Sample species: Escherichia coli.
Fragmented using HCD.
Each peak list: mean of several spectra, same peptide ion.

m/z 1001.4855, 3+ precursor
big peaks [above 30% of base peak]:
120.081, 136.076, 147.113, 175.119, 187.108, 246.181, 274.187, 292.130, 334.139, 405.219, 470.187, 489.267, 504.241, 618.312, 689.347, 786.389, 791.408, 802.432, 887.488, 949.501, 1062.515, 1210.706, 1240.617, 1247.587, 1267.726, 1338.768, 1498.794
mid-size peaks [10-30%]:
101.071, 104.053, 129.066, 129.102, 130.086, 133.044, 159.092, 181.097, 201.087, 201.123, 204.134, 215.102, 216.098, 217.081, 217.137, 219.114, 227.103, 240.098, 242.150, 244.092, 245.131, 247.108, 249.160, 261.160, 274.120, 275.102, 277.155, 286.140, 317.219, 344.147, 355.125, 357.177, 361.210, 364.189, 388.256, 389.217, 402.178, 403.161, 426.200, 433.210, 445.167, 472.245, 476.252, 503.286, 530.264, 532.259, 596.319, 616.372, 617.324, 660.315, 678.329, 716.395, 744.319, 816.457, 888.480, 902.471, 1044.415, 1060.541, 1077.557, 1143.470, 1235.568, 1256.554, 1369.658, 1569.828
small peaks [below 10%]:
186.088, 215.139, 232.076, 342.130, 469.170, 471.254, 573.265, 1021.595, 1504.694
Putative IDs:
1. LYSWQLSQNDIADVEYQFLAEQDVK - 99%
PTMs: none
Molecular formula: C136H200N32O45
Monoisotopic mass: 3001.4345 Da
Explained intensity: 42%
Bond coverage: 16 of 24
Protein: Transcription antitermination protein NusB (nusB, P0A780)
Species: Escherichia coli
Peak annotations:
101.071,imm(Q)
120.081,imm(F)
129.102,y1-18
130.086,y1-17
136.076,imm(Y)
147.113,y1
159.092,imm(W)
246.181,y2
249.160,a2
277.155,b2
286.140,int ADV
344.147,int DVE
361.210,y3
364.189,b3
389.217,int QFL
402.178,int SWQ
445.167,int SQND
471.254,y4-18
472.245,y4-17
489.267,y4
532.259,b4-18
618.312,y5
660.315,b5-18
678.329,b5
689.347,y6
791.408,b6
802.432,y7
949.501,y8
1060.541,y9-17
1077.557,y9
1235.568,b10
1240.617,y10
1369.658,y11